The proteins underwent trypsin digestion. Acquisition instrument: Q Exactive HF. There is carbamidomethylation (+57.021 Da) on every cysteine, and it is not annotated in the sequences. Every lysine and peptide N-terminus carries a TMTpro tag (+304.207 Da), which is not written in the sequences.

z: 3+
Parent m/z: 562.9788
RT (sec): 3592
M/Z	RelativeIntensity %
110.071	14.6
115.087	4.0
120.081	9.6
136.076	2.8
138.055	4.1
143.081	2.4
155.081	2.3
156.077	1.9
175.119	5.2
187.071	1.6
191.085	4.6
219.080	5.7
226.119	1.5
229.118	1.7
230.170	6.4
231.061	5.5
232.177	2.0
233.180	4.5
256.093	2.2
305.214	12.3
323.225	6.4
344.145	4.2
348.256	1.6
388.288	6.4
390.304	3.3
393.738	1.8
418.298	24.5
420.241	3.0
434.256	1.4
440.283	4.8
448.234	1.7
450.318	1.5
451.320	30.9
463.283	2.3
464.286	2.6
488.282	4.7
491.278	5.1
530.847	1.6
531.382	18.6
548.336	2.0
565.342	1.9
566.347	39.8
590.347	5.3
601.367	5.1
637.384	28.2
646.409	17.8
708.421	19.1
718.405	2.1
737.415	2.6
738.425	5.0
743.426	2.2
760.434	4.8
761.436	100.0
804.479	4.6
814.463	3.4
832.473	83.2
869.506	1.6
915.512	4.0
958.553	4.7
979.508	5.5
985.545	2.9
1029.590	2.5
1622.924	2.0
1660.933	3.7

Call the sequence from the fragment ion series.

Converting the precursor at m/z 562.9788 (3+) to neutral mass gives 1685.915 Da.

Stepping through the y ions from the C-terminus, beginning from water plus a proton (19.018):
y1 451.320: +432.302 = K(+304.21)
y2 566.347: +115.027 = D
y3 637.384: +71.037 = A
y4 708.421: +71.037 = A
Difference between MH+ and the last y ion: 978.50 = an unresolved gap

The b-ion series, read from the N-terminus, with a start of 1.007 (one proton):
b1 418.298: +417.291 = L/I with the terminal +304.21
b2 531.382: +113.084 = L/I
b3 646.409: +115.027 = D
b4 761.436: +115.027 = D
b5 832.473: +71.037 = A
b6 979.508: +147.035 = M(+15.99)

The spectrum is assigned to LLDDAM[+15.9949]AADK, calculated mass 1685.916 Da. The ladders do not distinguish L from I.

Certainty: secure
Fragment matches:
ion	m/z
b4	761.436
b5	832.473
y2	566.347
y1	451.320
y3	637.384
b1	418.298
y4	708.421
b2	531.382
b3	646.409
cleaved tag	305.214
internal AM[+15.9949]	219.080
internal DD	231.061
b6	979.508
internal AM[+15.9949]-CO	191.085
a5	804.479
internal LDD	344.145
internal AA-CO	115.087
b6-CH4SO	915.512
b5-H2O	814.463
a1	390.304
internal AA	143.081
b4-H2O	743.426
y2-H2O	548.336
internal LD	229.118
internal DA	187.071